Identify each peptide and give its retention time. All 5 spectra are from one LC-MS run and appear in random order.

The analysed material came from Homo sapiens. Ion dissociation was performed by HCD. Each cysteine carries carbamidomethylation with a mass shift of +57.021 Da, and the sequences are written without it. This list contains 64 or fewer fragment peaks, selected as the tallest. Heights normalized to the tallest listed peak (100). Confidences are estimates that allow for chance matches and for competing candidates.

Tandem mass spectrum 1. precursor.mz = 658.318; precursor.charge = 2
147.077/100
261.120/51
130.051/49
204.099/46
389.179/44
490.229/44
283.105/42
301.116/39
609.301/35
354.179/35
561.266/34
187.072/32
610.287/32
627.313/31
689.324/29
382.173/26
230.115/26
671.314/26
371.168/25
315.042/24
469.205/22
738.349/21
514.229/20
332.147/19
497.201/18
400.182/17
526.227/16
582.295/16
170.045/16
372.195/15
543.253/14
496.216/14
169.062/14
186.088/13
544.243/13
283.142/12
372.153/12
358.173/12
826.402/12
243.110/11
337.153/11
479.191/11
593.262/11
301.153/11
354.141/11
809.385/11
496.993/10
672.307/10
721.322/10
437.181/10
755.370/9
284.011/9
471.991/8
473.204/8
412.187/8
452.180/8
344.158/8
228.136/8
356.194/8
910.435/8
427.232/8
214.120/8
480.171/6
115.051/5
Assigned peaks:
* 147.077 = y1 +Q
* 204.099 = y2 +G
* 261.120 = y3 +G
* 389.179 = y4 +Q
* 490.229 = y5 +T
* 561.266 = y6 +A
* 689.324 = y7 +Q
* 187.072 = b2 +EG
* 301.116 = b3 +N
* 400.182 = b4 +V
* 514.229 = b5 +N
* 627.313 = b6 +I
* 755.370 = b7 +Q
* 826.402 = b8 +A
* 130.051 = y1-17
* 186.088 = y2-18
* 243.110 = y3-18
* 371.168 = y4-18
* 372.153 = y4-17
* 473.204 = y5-17
* 543.253 = y6-18
* 544.243 = y6-17
* 671.314 = y7-18
* 169.062 = b2-18
* 283.105 = b3-18
* 382.173 = b4-18
* 496.216 = b5-18
* 497.201 = b5-17
* 609.301 = b6-18
* 610.287 = b6-17
* 738.349 = b7-17
* 809.385 = b8-17
* 910.435 = b9-17
* 115.051 = int. GG
* 214.120 = int. NV
* 228.136 = int. NI
* 230.115 = int. TQ
* 283.142 = int. QAT-18
* 301.153 = int. QAT
* 344.158 = int. TQGG
* 356.194 = int. NIQ
* 358.173 = int. ATQG
* 427.232 = int. NIQA
Peptide call: EGNVNIQATQGGQ 0.99
RT (min): 26.4

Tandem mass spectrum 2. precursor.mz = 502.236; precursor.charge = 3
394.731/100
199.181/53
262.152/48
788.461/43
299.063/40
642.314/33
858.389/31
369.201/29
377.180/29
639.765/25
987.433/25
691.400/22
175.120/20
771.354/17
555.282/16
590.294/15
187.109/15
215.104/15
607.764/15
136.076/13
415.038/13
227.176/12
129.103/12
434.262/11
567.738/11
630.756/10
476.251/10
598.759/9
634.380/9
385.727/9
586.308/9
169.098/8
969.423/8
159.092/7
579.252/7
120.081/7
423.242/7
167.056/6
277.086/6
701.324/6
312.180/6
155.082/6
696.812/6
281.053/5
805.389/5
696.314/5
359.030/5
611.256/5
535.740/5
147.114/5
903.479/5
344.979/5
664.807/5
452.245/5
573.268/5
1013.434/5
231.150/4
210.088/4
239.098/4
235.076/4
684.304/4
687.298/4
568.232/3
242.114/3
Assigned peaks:
* 175.120 = y1 +R
* 312.180 = y2 +H
* 369.201 = y3 +G
* 555.282 = y4 +W
* 642.314 = y5 +S
* 771.354 = y6 +E
* 858.389 = y7 +S
* 987.433 = y8 +E
* 567.738 = y9^2 +M[+15.9949]
* 611.256 = y10^2 +S
* 639.765 = y11^2 +G
* 696.314 = y12^2 +L
* 227.176 = b2 +LL
* 377.180 = y6-18^2
* 969.423 = y8-18
* 535.740 = y9-64^2
* 579.252 = y10-64^2
* 607.764 = y11-64^2
* 630.756 = y11-18^2
* 687.298 = y12-18^2
* 199.181 = a2
* 159.092 = W immonium
* 696.812 = y12^2 13C
Peptide call: LLGSM[+15.9949]ESESWGHR 0.99
Likely interfering peptide: VDPGSISSLK (2+), giving y1 147.114, b2 215.104, y4 434.262, y6 634.380, y7 691.400, y9 903.479
RT (min): 33.1

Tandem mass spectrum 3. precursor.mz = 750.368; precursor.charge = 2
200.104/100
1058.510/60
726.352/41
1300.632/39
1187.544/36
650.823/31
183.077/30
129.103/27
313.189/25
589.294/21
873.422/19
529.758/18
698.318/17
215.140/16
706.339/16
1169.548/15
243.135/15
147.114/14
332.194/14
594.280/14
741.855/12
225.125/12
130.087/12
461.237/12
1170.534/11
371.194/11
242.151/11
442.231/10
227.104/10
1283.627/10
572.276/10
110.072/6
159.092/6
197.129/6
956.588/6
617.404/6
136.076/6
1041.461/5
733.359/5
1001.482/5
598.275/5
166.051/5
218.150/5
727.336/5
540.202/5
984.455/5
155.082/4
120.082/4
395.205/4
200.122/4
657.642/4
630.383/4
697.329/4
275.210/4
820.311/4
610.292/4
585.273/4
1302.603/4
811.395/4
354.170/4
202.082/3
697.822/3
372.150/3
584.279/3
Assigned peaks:
* 147.114 = y1 +K
* 218.150 = y2 +A
* 332.194 = y3 +N
* 461.237 = y4 +E
* 589.294 = y5 +Q
* 726.352 = y6 +H
* 873.422 = y7 +F
* 1001.482 = y8 +Q
* 1058.510 = y9 +G
* 529.758 = y9^2
* 1187.544 = y10 +E
* 594.280 = y10^2
* 1300.632 = y11 +L
* 650.823 = y11^2
* 200.104 = b2 +AQ
* 313.189 = b3 +L
* 442.231 = b4 +E
* 129.103 = y1-18
* 130.087 = y1-17
* 572.276 = y5-17
* 984.455 = y8-17
* 1041.461 = y9-17
* 1169.548 = y10-18
* 1170.534 = y10-17
* 585.273 = y10-18^2
* 1283.627 = y11-17
* 706.339 = y12-17^2
* 183.077 = b2-17
* 610.292 = b6-17
* 741.855 = p-17^2
* 215.140 = int. LE-28
* 225.125 = int. LE-18
* 242.151 = int. QL
* 243.135 = int. LE
* 371.194 = int. QLE
* 372.150 = int. QEN
* 110.072 = H immonium
* 120.082 = F immonium
Peptide call: AQLEGQFHQENAK 0.99
RT (min): 68.7

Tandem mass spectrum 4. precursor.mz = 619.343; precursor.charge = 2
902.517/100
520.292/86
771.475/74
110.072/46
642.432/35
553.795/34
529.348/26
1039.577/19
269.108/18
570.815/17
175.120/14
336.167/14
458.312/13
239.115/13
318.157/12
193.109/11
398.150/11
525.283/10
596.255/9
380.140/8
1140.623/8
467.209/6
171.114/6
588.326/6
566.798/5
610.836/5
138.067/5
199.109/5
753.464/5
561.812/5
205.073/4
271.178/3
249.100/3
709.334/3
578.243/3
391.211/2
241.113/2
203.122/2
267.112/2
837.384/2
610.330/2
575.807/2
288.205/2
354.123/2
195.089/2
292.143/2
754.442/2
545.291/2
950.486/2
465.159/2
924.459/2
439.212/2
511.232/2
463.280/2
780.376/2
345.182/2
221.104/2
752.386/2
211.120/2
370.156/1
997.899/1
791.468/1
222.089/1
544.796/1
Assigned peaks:
* 175.120 = y1 +R
* 288.205 = y2 +L
* 458.312 = y4 +GL
* 529.348 = y5 +A
* 642.432 = y6 +I
* 771.475 = y7 +E
* 902.517 = y8 +M
* 1039.577 = y9 +H
* 520.292 = y9^2
* 1140.623 = y10 +T
* 570.815 = y10^2
* 199.109 = b2 +PT
* 336.167 = b3 +H
* 467.209 = b4 +M
* 596.255 = b5 +E
* 709.334 = b6 +I
* 780.376 = b7 +A
* 950.486 = b9 +GL
* 271.178 = y2-17
* 753.464 = y7-18
* 754.442 = y7-17
* 561.812 = y10-18^2
* 318.157 = b3-18
* 578.243 = b5-18
* 171.114 = a2
* 439.212 = a4
* 211.120 = int. TH-28
* 221.104 = int. TH-18
* 239.115 = int. TH
* 241.113 = int. HM-28
* 269.108 = int. HM
* 370.156 = int. THM
* 380.140 = int. HME-18
* 398.150 = int. HME
* 511.232 = int. HMEI
* 110.072 = H immonium
Peptide call: PTHMEIAGLLR 0.99
RT (min): 45.3

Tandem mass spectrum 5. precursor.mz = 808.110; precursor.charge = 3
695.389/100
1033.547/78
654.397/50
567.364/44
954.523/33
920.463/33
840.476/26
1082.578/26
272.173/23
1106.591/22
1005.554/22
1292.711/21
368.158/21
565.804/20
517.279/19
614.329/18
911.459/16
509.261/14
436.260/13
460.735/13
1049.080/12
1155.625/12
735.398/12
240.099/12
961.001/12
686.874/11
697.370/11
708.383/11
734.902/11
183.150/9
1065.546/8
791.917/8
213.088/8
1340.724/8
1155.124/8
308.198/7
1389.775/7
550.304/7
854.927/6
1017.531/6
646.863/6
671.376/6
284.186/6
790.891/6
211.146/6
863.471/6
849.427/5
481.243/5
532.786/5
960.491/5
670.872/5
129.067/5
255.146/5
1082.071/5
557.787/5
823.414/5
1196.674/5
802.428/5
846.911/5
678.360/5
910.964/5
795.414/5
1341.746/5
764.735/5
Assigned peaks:
* 272.173 = y2 +PR
* 567.364 = y5 +PVV
* 284.186 = y5^2
* 654.397 = y6 +S
* 840.476 = y7 +W
* 954.523 = y8 +N
* 1082.578 = y9 +Q
* 1292.711 = y11 +PL
* 646.863 = y11^2
* 1389.775 = y12 +P
* 695.389 = y12^2
* 863.471 = y16^2
* 1005.554 = y19^2 +GAR
* 1049.080 = y20^2 +S
* 1106.591 = y21^2 +D
* 1155.124 = y22^2 +P
* 211.146 = b2 +LP
* 697.370 = b7
* 1033.547 = b11
* 517.279 = b11^2
* 565.804 = b12^2 +P
* 614.329 = b13^2 +P
* 1340.724 = b14 +L
* 670.872 = b14^2
* 734.902 = b15^2 +Q
* 791.917 = b16^2 +N
* 255.146 = y2-17
* 1065.546 = y9-17
* 532.786 = y9-18^2
* 686.874 = y12-17^2
* 1017.531 = b20-18^2
* 183.150 = a2
* 802.428 = p-17^3
* 129.067 = int. GA
* 213.088 = int. PD
* 308.198 = int. PPL
* 436.260 = int. PPLQ
* 550.304 = int. PPLQN
* 671.376 = b14^2 13C
* 735.398 = b15^2 13C
* 1155.625 = y22^2 13C
Peptide call: LPDSGARPPAAPPLQNWSPVVPR 0.99
RT (min): 49.3